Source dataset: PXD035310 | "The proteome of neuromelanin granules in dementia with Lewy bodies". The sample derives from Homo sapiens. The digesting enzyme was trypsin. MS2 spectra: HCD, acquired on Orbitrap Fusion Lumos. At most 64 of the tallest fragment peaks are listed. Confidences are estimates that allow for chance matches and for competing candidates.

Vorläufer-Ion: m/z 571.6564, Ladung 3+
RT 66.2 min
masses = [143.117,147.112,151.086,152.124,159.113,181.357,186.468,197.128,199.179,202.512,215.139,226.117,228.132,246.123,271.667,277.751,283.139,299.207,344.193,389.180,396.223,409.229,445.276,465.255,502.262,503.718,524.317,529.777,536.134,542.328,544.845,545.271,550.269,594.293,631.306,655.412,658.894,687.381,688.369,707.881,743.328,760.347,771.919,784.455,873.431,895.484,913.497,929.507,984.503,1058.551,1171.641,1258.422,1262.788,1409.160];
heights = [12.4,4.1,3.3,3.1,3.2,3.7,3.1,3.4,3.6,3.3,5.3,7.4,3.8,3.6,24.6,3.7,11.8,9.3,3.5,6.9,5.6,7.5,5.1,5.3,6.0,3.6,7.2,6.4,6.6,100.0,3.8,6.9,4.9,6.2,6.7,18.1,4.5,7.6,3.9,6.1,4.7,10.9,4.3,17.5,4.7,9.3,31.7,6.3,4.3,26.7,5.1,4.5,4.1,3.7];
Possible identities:
* [+57.0215]-LKPQYLEELPGQLK (60%)
* LK[+57.0215]PQYLEELPGQLK (5%)
* none of these (35%)
Explained peaks (top candidate): [(143.117, "a1+"), (147.112, "y1+"), (226.117, "internal-PQ"), (271.667, "y5++"), (283.139, "internal-PGQ"), (299.207, "b2+"), (344.193, "b5++"), (389.180, "internal-PQY"), (396.223, "internal-LPGQ"), (445.276, "y4+"), (465.255, "b7++"), (502.262, "internal-PQYL"), (524.317, "b4+"), (529.777, "b8++"), (542.328, "y5+"), (631.306, "internal-PQYLE"), (655.412, "y6+"), (687.381, "b5+"), (707.881, "y12++"), (760.347, "internal-PQYLEE"), (784.455, "y7+"), (895.484, "y8-H2O+"), (913.497, "y8+"), (929.507, "b7+"), (1058.551, "b8+"), (1171.641, "b9+")]